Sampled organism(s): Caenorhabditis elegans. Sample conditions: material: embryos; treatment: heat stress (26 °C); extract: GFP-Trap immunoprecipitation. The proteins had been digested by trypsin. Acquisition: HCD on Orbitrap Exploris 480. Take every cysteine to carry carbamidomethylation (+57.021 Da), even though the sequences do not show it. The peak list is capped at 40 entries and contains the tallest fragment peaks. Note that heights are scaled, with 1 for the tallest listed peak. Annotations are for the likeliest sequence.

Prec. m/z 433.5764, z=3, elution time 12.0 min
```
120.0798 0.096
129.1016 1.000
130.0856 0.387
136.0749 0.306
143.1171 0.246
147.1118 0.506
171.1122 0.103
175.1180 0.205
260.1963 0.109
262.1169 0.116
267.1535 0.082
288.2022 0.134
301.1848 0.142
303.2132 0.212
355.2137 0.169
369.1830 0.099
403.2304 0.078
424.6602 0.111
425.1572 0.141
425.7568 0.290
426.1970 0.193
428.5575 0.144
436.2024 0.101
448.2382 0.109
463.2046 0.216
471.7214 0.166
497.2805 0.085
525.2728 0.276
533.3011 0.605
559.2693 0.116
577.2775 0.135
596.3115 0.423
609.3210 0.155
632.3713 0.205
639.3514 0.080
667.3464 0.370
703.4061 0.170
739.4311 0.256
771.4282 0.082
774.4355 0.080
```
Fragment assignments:
* 175.1180 = y1
* 303.2132 = y2
* 533.3011 = y4
* 267.1535 = y4^2+
* 632.3713 = y5
* 703.4061 = y6
* 774.4355 = y7
* 369.1830 = b3
* 525.2728 = b5
* 596.3115 = b6
* 667.3464 = b7
* 497.2805 = a5
* 639.3514 = a7
Candidate peptides:
1. RPDGVAAVTEKR (firm, 99%)
Modified residues: none | Elemental formula: C54H95N19O18 | Calculated monoisotopic mass: 1297.7102 Da | Error: -2.2 ppm | Explained intensity: 34% | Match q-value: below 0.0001 | Source protein: CDK5RAP3 protein homolog (cdkr-3, Q9U2Y2) | Precursor neutral mass: 1297.707 Da